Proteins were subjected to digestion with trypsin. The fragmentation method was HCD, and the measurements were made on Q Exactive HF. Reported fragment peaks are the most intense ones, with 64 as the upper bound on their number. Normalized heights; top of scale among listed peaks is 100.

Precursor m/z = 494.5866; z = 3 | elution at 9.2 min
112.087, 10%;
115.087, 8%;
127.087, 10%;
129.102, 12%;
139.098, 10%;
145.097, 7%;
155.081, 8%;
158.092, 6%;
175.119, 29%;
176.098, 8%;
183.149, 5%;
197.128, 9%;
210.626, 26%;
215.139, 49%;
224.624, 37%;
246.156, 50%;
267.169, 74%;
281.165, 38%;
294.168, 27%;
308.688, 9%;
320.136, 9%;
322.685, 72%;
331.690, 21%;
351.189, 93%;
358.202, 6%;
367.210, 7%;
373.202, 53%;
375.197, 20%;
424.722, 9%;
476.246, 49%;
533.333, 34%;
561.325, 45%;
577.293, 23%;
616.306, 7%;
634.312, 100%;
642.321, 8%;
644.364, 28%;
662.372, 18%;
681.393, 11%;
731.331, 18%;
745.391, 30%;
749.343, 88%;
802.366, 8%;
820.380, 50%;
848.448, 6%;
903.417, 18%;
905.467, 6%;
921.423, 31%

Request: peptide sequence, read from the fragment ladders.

The precursor has m/z 494.5866 and charge 3+, which gives a neutral mass of 1480.738 Da.

y ions in order from the C-terminus, measured from water plus a proton (19.018):
y1 175.119: +156.101 = R
y2 246.156: +71.037 = A
y3 375.197: +129.041 = E
y4 476.246: +101.049 = T
y5 577.293: +101.047 = T
y6 634.312: +57.019 = G
y7 749.343: +115.031 = D
y8 820.380: +71.037 = A
y9 921.423: +101.043 = T
The gap from the last y ion to the whole peptide (MH+) is 560.32, which corresponds to a gap, left open

Start at 1.007 (a proton) and follow the b series from the N-terminus:
b2 294.168: +293.161 = a mass that would fit H + R
b3 351.189: +57.021 = G
b5 561.325: +210.136 = a mass that would fit L/I + P
b6 662.372: +101.047 = T
b ion 848.448: +186.076 = a mass that would fit W, or A + D, or E + G
b ion 905.467: +57.019 = G

Result: [gap 293.161]G[gap 210.136]TADGTTEAR, incomplete where a mass is shown.

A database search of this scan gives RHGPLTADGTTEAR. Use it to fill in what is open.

RH weighs 293.160, for the gap of 293.161.
PL weighs 210.137, for the gap of 210.136.
The whole peptide comes to 1480.738 Da, against 1480.738 measured.

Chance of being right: 99%
Annotated peaks: 112.09 is imm R-NH3, 127.09 is GP-CO internal, 155.08 is GP internal, 158.09 is y1-NH3, 175.12 is y1, 176.10 is b3^2, 197.13 is LT-H2O internal, 215.14 is LT internal, 224.62 is b4^2, 246.16 is y2, 281.17 is b5^2, 294.17 is b2, 322.69 is b6-H2O^2, 331.69 is b6^2, 351.19 is b3, 358.20 is b7-H2O^2, 367.21 is b7^2, 375.20 is y3, 424.72 is b8^2, 476.25 is y4, 533.33 is a5, 561.33 is b5, 577.29 is y5, 616.31 is y6-H2O, 634.31 is y6, 644.36 is b6-H2O, 662.37 is b6, 731.33 is y7-H2O, 749.34 is y7, 802.37 is y8-H2O, 820.38 is y8, 848.45 is b8, 903.42 is y9-H2O, 905.47 is b9, 921.42 is y9